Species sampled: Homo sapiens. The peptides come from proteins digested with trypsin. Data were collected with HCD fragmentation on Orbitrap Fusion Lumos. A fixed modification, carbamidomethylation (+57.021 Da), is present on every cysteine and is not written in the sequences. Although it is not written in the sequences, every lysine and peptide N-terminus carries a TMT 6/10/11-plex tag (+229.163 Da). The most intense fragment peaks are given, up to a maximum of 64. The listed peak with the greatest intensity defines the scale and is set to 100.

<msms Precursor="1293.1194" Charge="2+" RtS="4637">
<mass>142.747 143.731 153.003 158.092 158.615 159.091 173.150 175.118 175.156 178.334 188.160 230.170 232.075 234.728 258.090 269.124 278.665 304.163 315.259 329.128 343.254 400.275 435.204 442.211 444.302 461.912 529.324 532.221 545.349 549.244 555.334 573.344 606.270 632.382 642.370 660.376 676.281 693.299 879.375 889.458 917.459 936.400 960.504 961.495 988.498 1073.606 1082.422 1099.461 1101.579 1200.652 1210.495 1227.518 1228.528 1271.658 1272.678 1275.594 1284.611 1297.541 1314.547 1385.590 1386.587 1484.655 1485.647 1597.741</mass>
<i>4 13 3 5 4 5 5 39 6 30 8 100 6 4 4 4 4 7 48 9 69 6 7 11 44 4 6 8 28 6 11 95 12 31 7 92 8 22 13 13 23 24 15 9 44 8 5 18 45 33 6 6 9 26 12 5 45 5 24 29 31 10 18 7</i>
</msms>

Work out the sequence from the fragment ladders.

Precursor record: m/z 1293.1194 | charge 2+ | neutral mass 2584.224 Da.

y series, reading in from the C-terminus, initial value water plus a proton (19.018):
y1 175.118: +156.100 = R
y2 304.163: +129.045 = E
y3 435.204: +131.041 = M
y4 549.244: +114.040 = N
y5 606.270: +57.026 = G
y6 693.299: +87.029 = S
y7 879.375: +186.076 = W
y8 936.400: +57.025 = G
y9 1099.461: +163.061 = Y
y10 1227.518: +128.057 = Q
y11 1314.547: +87.029 = S
y12 1385.590: +71.043 = A
y13 1484.655: +99.065 = V
y14 1597.741: +113.086 = L/I
Delta mass, final y ion to intact peptide (MH+): 987.49 = residues not identified by this step

b series read N-terminus first; origin at a proton (1.007):
b1 343.254: +342.247 = L/I with the terminal +229.16
b2 444.302: +101.048 = T
b3 573.344: +129.042 = E
b4 660.376: +87.032 = S
b6 917.459: +257.083 = possibly C(+57.02) + P, or E + Q
b7 988.498: +71.039 = A
b8 1101.579: +113.081 = L/I
b9 1200.652: +99.073 = V

From these steps alone: LTES[gap 257.083]ALVASQYGWSGNMER. L = Leu or Ile.

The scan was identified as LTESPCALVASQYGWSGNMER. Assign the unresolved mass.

PC(+57.02) accounts for the 257.083 gap (calc. 257.083).
Calculated mass 2584.225 Da; observed 2584.224 Da.

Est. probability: 0.99
Peaks accounted for:
* 175.118 = y1
* 304.163 = y2
* 435.204 = y3
* 549.244 = y4
* 606.270 = y5
* 693.299 = y6
* 879.375 = y7
* 936.400 = y8
* 1099.461 = y9
* 1227.518 = y10
* 1314.547 = y11
* 1385.590 = y12
* 1484.655 = y13
* 1597.741 = y14
* 343.254 = b1
* 444.302 = b2
* 573.344 = b3
* 660.376 = b4
* 917.459 = b6
* 988.498 = b7
* 1101.579 = b8
* 1200.652 = b9
* 158.092 = y1-NH3
* 532.221 = y4-NH3
* 1210.495 = y10-NH3
* 555.334 = b3-H2O
* 642.370 = b4-H2O
* 315.259 = a1
* 545.349 = a3
* 632.382 = a4
* 960.504 = a7
* 1284.611 = precursor-NH3²⁺
* 232.075 = int(CA)
* 258.090 = int(PC)
* 329.128 = int(PCA)
* 442.211 = int(PCAL)
* 159.091 = imm(W)
* 230.170 = whole tag
* 1228.528 = y10 isotope
* 1386.587 = y12 isotope
* 1485.647 = y13 isotope